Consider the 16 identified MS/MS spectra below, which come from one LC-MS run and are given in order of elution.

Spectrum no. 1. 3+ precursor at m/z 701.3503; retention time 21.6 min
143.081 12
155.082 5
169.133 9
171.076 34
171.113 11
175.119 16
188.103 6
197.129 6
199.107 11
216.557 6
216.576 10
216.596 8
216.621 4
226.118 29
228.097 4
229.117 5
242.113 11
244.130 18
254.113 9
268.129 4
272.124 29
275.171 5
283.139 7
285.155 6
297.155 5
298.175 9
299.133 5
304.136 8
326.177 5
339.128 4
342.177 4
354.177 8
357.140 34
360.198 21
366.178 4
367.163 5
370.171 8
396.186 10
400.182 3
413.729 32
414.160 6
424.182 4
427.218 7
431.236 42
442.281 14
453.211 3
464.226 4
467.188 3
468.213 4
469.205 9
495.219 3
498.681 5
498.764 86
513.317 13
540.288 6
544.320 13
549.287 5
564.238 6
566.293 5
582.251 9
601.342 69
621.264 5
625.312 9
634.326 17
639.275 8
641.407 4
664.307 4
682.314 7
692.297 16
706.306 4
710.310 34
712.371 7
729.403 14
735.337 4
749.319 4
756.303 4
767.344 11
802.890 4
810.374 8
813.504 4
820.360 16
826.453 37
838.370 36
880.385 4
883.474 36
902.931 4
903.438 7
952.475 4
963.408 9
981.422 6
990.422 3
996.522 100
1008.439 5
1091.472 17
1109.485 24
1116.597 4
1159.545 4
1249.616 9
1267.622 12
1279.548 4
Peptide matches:
1. TPVEAASSDQSSEATKAPGLR [90%]
Modified residues: none; Theoretical neutral mass: 2101.0287 Da; Species: Bos taurus; Residues whose order the peaks leave open: T1-P2, A6-Q10, S11-E13, A14-T15, P18-L20
Ion assignments:
a2	171.113
y1	175.119
b2	199.107
b3	298.175
b4	427.218
y4	442.281
y5	513.317
y6	641.407
y16^2+	802.890
y8	813.504
y18^2+	902.931
y18^2+ 13C	903.438
y19^2+	952.475
y11	1116.597

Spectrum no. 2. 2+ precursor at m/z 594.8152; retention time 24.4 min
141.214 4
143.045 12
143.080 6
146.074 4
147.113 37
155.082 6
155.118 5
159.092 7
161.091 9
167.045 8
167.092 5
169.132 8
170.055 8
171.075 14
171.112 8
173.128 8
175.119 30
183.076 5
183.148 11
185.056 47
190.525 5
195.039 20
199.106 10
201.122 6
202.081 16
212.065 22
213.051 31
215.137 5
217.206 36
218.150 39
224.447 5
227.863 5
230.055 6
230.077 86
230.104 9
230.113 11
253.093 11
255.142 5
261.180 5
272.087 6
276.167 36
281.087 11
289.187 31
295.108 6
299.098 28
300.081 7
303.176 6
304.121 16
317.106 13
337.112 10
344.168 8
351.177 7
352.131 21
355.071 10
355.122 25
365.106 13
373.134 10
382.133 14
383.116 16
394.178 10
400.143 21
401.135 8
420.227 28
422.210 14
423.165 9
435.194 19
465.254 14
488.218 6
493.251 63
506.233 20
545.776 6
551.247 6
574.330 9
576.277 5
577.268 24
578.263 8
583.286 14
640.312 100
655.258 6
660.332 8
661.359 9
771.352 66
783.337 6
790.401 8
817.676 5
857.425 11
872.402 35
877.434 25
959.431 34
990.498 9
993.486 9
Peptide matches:
1. TPLSESGITQR [90%]
Modified residues: none; Theoretical neutral mass: 1187.6146 Da; Species: Bos taurus; Residues whose order the peaks leave open: T1-P2, G7-T9
Ion assignments:
a2	171.112
y1	175.119
b2	199.106
y2	303.176
y5	574.330
y6	661.359
y7	790.401
y8	877.434
Probably mixed in: DNSTMGYMAAK/2 at m/z 594.75, with y1 147.113, y2 218.150, b2 230.077, y3 289.187, b3 317.106, y4 420.227, y5 583.286, y6 640.312, y7 771.352, y9 959.431

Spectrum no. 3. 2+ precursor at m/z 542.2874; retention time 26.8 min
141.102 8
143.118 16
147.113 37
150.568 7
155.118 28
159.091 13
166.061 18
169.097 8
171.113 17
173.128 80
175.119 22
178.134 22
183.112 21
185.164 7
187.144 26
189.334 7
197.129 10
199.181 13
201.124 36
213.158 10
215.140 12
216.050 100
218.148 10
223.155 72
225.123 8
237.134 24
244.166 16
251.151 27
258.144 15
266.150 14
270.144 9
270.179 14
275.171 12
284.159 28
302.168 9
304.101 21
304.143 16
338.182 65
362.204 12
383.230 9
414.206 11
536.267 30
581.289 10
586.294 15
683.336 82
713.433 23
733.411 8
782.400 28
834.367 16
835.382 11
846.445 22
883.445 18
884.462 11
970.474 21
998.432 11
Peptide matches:
1. LSTVFSSSQK [99%]
Modified residues: none; Theoretical neutral mass: 1082.5608 Da; Species: Bos taurus; Residues whose order the peaks leave open: none
Ion assignments:
y1	147.113
a2	173.128
b2-H2O	183.112
b2	201.124
y2-NH3	258.144
y2	275.171
b3-H2O	284.159
b3	302.168
y3	362.204
b4-H2O	383.230
y5	536.267
y6	683.336
y7	782.400
y8	883.445
y9	970.474

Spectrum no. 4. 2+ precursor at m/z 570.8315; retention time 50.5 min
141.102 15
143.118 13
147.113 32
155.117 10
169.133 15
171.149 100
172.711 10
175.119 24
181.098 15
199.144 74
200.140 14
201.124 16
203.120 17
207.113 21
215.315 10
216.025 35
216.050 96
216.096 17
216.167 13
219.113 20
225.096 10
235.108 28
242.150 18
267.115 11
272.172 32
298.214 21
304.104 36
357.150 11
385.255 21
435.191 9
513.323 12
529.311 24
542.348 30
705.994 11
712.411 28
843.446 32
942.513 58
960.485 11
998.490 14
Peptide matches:
1. VVVMNNVLPR [99%]
Modified residues: none; Theoretical neutral mass: 1139.6485 Da; Species: Bos taurus; Residues whose order the peaks leave open: N5-V7
Ion assignments:
a2	171.149
y1	175.119
b2	199.144
y2	272.172
b3	298.214
y3	385.255
y6	712.411
y7	843.446
y8	942.513

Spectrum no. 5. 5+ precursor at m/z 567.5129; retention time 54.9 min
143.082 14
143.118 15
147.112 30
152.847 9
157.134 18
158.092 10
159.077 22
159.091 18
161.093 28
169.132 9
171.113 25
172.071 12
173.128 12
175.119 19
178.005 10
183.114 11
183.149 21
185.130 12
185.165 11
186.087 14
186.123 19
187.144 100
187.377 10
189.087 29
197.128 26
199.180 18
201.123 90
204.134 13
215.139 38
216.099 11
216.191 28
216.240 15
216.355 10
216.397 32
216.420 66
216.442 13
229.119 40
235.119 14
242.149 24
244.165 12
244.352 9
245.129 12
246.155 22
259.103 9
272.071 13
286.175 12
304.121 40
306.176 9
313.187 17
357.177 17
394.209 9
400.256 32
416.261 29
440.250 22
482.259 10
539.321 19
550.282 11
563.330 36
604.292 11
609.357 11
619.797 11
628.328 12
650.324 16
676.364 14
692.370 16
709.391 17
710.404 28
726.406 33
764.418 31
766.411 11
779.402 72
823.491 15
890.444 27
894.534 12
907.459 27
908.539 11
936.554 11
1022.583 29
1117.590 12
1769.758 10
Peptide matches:
1. TSPTLQVITLASGNVPHHTIHTQPVGK [90%]
Modified residues: none; Theoretical neutral mass: 2832.5246 Da; Species: Bos taurus; Residues whose order the peaks leave open: T1-S2, P3-Q6, V7-V15, P16-T19, H21-Q23, P24-V25
Ion assignments:
y1	147.112
a2	161.093
y2-H2O	186.123
b2	189.087
y2	204.134
y3-NH3	286.175
y6-H2O^2+	306.176
y4	400.256
y8^2+	440.250
b5-H2O	482.259
b6	628.328
y12^2+	676.364
b7-H2O	709.391
y7	766.411
Probably mixed in: DLQSEFGIAR/2 at m/z 568.29, with y1 175.119, b2 229.119, y2 246.155, b3 357.177, y4 416.261, y5 563.330, y6 692.370, y7 779.402, y8 907.459

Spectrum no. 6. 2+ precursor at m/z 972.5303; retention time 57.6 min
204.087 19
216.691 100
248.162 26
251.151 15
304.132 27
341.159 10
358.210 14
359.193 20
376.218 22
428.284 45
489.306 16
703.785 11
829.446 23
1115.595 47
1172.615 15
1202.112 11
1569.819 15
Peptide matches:
1. RQFASQANIVGPWIQTK [90%]
Modified residues: none; Theoretical neutral mass: 1943.0377 Da; Species: Bos taurus; Residues whose order the peaks leave open: R1-V10, P12-W13, T16-K17
Ion assignments:
y2	248.162
int. GPW	341.159
y3-H2O	358.210
y3-NH3	359.193
y3	376.218
y4	489.306
y7	829.446
b10	1115.595
b11	1172.615

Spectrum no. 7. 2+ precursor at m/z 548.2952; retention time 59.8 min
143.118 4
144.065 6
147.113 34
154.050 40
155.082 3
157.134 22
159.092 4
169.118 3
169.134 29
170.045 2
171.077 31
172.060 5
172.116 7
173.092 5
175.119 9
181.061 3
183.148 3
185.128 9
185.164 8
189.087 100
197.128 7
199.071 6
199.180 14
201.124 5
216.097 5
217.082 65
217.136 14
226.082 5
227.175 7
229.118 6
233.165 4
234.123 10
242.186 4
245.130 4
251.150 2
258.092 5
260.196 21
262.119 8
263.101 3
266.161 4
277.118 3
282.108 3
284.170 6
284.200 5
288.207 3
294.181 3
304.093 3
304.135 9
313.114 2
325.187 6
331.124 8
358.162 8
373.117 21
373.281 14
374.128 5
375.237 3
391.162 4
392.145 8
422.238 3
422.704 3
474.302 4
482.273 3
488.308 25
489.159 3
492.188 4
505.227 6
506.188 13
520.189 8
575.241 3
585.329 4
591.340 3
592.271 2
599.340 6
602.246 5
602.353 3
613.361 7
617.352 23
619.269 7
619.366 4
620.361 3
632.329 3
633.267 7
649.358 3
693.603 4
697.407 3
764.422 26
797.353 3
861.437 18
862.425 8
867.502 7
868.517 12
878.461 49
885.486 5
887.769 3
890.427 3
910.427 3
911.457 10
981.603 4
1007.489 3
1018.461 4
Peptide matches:
1. ALFDQVQFK [90%]
Modified residues: none; Theoretical neutral mass: 1094.5760 Da; Species: Bos taurus; Residues whose order the peaks leave open: A1-L2, F3-D4, Q5-V6
Ion assignments:
y1	147.113
a2	157.134
b2	185.128
y2	294.181
y5^2+	325.187
y3	422.238
y5-NH3	632.329
y5	649.358
y7	911.457
Probably mixed in: SENFEDLLK/2 at m/z 547.77, with b2 217.082, y2 260.196, b3 331.124, y3 373.281, y4 488.308, y5 617.352, y6 764.422, y7 878.461

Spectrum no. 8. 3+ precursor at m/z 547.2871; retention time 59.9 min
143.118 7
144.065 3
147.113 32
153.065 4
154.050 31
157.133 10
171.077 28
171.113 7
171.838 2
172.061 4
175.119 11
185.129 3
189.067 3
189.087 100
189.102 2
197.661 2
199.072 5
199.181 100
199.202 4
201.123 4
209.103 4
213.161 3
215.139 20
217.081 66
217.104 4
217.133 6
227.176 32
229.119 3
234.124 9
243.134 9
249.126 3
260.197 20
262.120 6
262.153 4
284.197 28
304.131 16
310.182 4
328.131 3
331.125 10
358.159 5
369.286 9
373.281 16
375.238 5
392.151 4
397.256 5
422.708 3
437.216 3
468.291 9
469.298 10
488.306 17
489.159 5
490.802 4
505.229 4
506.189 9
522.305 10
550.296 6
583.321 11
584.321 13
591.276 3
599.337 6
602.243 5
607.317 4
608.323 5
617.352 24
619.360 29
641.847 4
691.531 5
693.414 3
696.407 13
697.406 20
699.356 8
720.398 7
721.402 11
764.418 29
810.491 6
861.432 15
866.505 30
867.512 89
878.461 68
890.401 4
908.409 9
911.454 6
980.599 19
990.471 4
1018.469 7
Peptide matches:
1. LEDSRYGSLPFSIR [90%]
Modified residues: none; Theoretical neutral mass: 1638.8366 Da; Species: Bos taurus; Residues whose order the peaks leave open: L1-E2, S4-S8, S12-I13
Ion assignments:
y1	175.119
a2	215.139
b2	243.134
y5^2+	310.182
b3	358.159
y3	375.238
y4	522.305
y5	619.360
y11^2+	641.847
y12^2+	699.356
b8-H2O	890.401
b8	908.409
Probably mixed in: SENFEDLLK/2 at m/z 547.77, with y1 147.113, b2 217.081, y2 260.197, b3 331.125, y3 373.281, y4 488.306, y5 617.352, y6 764.418, y7 878.461

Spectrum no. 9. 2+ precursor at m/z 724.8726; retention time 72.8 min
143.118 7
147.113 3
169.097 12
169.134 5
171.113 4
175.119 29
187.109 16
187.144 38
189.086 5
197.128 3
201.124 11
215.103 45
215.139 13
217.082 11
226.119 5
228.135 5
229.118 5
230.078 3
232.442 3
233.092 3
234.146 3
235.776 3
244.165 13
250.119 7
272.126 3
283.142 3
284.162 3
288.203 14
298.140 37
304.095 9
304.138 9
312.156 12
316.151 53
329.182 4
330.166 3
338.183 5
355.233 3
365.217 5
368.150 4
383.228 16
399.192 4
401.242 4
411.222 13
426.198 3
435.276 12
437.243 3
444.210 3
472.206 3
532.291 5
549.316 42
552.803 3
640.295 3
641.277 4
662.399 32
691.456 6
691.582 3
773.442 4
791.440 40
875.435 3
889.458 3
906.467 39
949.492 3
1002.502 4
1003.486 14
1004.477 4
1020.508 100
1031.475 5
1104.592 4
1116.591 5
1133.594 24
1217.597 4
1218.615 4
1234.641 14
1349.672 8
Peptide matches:
1. VDTLNDEINFLR [99%]
Modified residues: none; Theoretical neutral mass: 1447.7307 Da; Species: Bos taurus; Residues whose order the peaks leave open: none
Ion assignments:
y1	175.119
a2	187.109
int. TL-CO	187.144
int. DT-CO	189.086
int. TL-H2O	197.128
b2	215.103
int. TL	215.139
int. DT	217.082
int. LN	228.135
int. ND	230.078
y2	288.203
b3-H2O	298.140
int. DTL-H2O	312.156
b3	316.151
int. TLN	329.182
int. DTL	330.166
b4-H2O	411.222
y3	435.276
int. DTLN	444.210
int. LNDE	472.206
y4-NH3	532.291
y4	549.316
b6-H2O	640.295
b6-NH3	641.277
y5	662.399
y6	791.440
y7	906.467
y8-H2O	1002.502
y8-NH3	1003.486
y8	1020.508
y9	1133.594
y10	1234.641
y11	1349.672

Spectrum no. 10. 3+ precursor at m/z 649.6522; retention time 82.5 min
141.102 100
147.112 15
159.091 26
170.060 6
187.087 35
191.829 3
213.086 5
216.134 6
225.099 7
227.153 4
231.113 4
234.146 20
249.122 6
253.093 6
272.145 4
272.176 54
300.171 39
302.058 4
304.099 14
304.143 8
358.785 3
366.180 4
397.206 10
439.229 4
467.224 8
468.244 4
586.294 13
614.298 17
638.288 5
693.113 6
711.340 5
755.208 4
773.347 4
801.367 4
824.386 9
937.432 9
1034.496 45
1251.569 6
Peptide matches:
1. LWFTLDHPPEGWAYSK [99%]
Modified residues: none; Theoretical neutral mass: 1945.9363 Da; Species: Bos taurus; Residues whose order the peaks leave open: L1-W2, F3-H7, P9-E10, G11-W12
Ion assignments:
y1	147.112
imm W	159.091
y2-H2O	216.134
int. DH-CO	225.099
int. FT-H2O	231.113
y2	234.146
int. FT	249.122
int. DH	253.093
a2	272.176
b2	300.171
y3	397.206
int. TLDH	467.224
y4	468.244
int. PPEGWA	638.288
y6	711.340
y14^2+	824.386
y8	937.432
y9	1034.496

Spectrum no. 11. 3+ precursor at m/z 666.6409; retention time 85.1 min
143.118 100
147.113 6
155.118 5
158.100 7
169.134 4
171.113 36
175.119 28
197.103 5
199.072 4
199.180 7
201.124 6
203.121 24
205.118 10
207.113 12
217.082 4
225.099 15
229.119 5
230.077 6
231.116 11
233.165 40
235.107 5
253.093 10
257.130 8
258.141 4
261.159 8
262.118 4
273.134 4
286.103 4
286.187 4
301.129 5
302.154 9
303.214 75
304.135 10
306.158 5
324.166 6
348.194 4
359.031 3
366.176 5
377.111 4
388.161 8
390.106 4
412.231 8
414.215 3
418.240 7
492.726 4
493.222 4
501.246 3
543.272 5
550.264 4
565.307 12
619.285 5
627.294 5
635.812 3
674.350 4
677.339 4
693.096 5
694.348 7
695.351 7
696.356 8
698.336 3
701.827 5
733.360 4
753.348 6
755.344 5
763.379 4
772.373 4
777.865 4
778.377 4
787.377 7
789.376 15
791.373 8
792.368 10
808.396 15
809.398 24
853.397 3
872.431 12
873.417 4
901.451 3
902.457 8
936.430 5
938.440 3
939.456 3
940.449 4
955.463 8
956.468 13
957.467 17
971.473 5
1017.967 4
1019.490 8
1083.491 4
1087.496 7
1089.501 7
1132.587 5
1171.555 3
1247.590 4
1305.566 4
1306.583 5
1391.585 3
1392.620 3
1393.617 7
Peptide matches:
1. FINDC(cam)TDLFSELMHQK [90%]
Modified residues: carbamidomethylation on C5; Theoretical neutral mass: 1996.9023 Da; Species: Bos taurus; Residues whose order the peaks leave open: F1-I2, N3-D7, S10-L12, H14-Q15
Ion assignments:
y1	147.113
a2	233.165
y2-NH3	258.141
b2	261.159
y3	412.231
y8-H2O^2+	501.246
y4	543.272
y7	872.431
y8	1019.490
y9	1132.587

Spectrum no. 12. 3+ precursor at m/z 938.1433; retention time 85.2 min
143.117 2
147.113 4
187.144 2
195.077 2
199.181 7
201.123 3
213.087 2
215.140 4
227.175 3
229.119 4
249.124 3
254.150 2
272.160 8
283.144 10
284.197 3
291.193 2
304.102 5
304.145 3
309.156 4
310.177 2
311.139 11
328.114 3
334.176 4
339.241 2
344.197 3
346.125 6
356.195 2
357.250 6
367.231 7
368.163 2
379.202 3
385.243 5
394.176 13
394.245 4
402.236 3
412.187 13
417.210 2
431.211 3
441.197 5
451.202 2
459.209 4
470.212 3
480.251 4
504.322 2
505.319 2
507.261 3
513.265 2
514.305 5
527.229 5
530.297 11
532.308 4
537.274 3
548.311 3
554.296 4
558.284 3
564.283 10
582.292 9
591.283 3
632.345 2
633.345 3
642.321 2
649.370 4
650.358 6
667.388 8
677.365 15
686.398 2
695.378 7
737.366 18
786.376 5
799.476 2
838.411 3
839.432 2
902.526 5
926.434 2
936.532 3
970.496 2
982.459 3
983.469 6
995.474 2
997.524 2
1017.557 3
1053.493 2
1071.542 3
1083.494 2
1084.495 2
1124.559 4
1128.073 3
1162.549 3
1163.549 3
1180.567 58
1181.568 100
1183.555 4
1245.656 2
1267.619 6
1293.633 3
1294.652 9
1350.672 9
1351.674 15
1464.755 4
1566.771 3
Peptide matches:
1. ETDLVNFDDIASSENLLHLTANRPK [90%]
Modified residues: none; Theoretical neutral mass: 2811.4039 Da; Species: Bos taurus; Residues whose order the peaks leave open: E1-D3, N6-F7, D8-I10, A11-L17, T20-A21, N22-P24
Ion assignments:
y1	147.113
b2-H2O	213.087
b3-H2O	328.114
b3	346.125
a4	431.211
b4-H2O	441.197
b4	459.209
y4	514.305
b5	558.284
y6	686.398
y7	799.476
y8	936.532
y18^2+	997.524
y20^2+	1128.073
b10	1162.549
b10 13C	1163.549

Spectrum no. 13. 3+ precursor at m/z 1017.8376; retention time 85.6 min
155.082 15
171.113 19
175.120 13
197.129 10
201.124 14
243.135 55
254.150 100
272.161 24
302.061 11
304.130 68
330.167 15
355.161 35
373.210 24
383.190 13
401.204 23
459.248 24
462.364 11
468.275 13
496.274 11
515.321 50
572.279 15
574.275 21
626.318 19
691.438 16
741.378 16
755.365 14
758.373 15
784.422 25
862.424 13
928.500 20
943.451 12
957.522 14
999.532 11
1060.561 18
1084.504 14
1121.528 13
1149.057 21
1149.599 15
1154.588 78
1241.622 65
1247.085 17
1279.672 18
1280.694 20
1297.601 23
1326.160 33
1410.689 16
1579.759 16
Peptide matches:
1. ASLEPGAEPEM(ox)VVNSGLISPEGLAIDHFR [90%]
Modified residues: oxidation on M11; Theoretical neutral mass: 3050.5019 Da; Species: Bos taurus; Residues whose order the peaks leave open: A1-L3, P5-A7, P9-I18, P20-E21, G22-I25, H27-F28
Ion assignments:
int. PG	155.082
int. GL	171.113
y1	175.120
int. SL	201.124
int. LE	243.135
b3-H2O	254.150
b3	272.161
int. SLE	330.167
int. EPGA	355.161
a4	373.210
b4-H2O	383.190
b4	401.204
y3	459.248
int. PEM(ox)VV	572.279
y4	574.275
b7	626.318
y6-NH3	741.378
b8	755.365
y8	928.500
y10	1154.588
y11	1241.622
y25^2+	1326.160

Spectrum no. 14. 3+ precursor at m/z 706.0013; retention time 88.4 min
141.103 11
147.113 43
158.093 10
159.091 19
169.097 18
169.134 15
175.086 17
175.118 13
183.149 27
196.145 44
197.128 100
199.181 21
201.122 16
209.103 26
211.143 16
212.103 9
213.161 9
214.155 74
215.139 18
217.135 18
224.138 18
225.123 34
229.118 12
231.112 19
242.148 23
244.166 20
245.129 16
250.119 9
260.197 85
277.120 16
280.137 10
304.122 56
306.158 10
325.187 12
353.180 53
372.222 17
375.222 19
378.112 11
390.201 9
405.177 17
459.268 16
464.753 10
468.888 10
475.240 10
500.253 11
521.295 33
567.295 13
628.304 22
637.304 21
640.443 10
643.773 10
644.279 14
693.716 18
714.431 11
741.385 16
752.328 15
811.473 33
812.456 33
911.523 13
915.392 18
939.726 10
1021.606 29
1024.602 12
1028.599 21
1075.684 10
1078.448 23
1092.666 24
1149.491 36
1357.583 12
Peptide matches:
1. QIQFEIAHAYYDMMDLK [99%]
Modified residues: none; Theoretical neutral mass: 2114.9805 Da; Species: Bos taurus; Residues whose order the peaks leave open: Q1-I2, Q3-I6
Ion assignments:
y1	147.113
a2	214.155
b2-H2O	224.138
b2-NH3	225.123
b2	242.148
y2	260.197
int. AHA	280.137
b3-NH3	353.180
y3	375.222
int. DMM	378.112
int. FEI	390.201
int. QFE	405.177
b8-H2O^2+	475.240
b4-NH3	500.253
b5-H2O	628.304
y5	637.304
y10^2+	643.773
y10^2+ 13C	644.279
b6-H2O	741.385
y6	752.328
y7	915.392
y8	1078.448
y9	1149.491
y11	1357.583

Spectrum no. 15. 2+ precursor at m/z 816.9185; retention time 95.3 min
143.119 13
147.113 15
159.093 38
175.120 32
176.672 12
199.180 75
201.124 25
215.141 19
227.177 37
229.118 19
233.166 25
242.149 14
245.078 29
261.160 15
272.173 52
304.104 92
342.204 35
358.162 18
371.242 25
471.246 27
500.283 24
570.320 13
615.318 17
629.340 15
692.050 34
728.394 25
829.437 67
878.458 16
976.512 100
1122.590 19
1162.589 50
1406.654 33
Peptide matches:
1. LLDEWFTLDEVPR [99%]
Modified residues: none; Theoretical neutral mass: 1631.8195 Da; Residues whose order the peaks leave open: none
Ion assignments:
imm W	159.093
y1	175.120
a2	199.180
int. LD-CO	201.124
int. TL	215.141
b2	227.177
int. LD	229.118
int. DE	245.078
y2	272.173
b3	342.204
int. LDE	358.162
y3	371.242
b4	471.246
y4	500.283
y5	615.318
y6	728.394
y7	829.437
y8	976.512
y9	1162.589
y11	1406.654

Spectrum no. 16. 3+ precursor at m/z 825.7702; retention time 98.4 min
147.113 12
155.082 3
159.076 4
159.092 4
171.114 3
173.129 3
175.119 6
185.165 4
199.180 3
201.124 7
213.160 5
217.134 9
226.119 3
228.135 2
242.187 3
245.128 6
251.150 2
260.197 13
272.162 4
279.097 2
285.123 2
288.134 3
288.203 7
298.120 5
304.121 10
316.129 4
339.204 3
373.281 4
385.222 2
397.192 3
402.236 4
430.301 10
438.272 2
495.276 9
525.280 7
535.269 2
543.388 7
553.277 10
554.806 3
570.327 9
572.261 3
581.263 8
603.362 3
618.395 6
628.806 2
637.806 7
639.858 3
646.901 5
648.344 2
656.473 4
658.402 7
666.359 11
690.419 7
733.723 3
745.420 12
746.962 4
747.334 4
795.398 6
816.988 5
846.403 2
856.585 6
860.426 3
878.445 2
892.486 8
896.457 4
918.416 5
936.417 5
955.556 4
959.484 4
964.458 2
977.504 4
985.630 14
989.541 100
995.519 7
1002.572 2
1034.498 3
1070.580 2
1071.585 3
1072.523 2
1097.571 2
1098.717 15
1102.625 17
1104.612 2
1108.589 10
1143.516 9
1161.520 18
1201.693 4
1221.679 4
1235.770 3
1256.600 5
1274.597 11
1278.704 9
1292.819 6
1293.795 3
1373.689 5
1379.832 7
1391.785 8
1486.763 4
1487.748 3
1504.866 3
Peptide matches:
1. EWVDKYDPGALVIPFSGALELR [90%]
Modified residues: none; Theoretical neutral mass: 2474.2846 Da; Species: Bos taurus; Residues whose order the peaks leave open: E1-W2, V3-D7, P8-A10, S16-E20
Ion assignments:
int. PG	155.082
imm W	159.092
y1	175.119
int. LV-CO	185.165
int. LV	213.160
int. PF-CO	217.134
int. PGA	226.119
int. PF	245.128
int. YD	279.097
a2	288.134
y2	288.203
b2-H2O	298.120
b2	316.129
int. PGAL	339.204
int. PGALV	438.272
y9^2+	495.276
b10-H2O^2+	572.261
b10^2+	581.263
b11-H2O^2+	628.806
b11^2+	637.806
y7	745.420
y8	892.486
b7	936.417
y9	989.541
y20-H2O^2+	1071.585
y10	1102.625
b10-H2O	1143.516
b10	1161.520
y11	1201.693
b11-H2O	1256.600
b11	1274.597
b13	1486.763
Probably mixed in: SALSGHLETVILGLLK/2 at m/z 825.99, with y1 147.113, b2 159.076, y2 260.197, b3 272.162, y3 373.281, y4 430.301, y5 543.388, y6 656.473, b7 666.359, b8 795.398, y8 856.585, y9 985.630, b10 995.519, y10 1098.717, b12 1221.679, y11 1235.770, b13 1278.704, y13 1379.832, b14 1391.785, b15 1504.866

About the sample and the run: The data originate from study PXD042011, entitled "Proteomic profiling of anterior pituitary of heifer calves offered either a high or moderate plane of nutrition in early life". Sample source (organism): Bos taurus. Sample conditions: material: anterior pituitary; time: 21 weeks of age. Cleavage enzyme: trypsin. The instrument in this experiment was Q Exactive HF; ions were fragmented by HCD.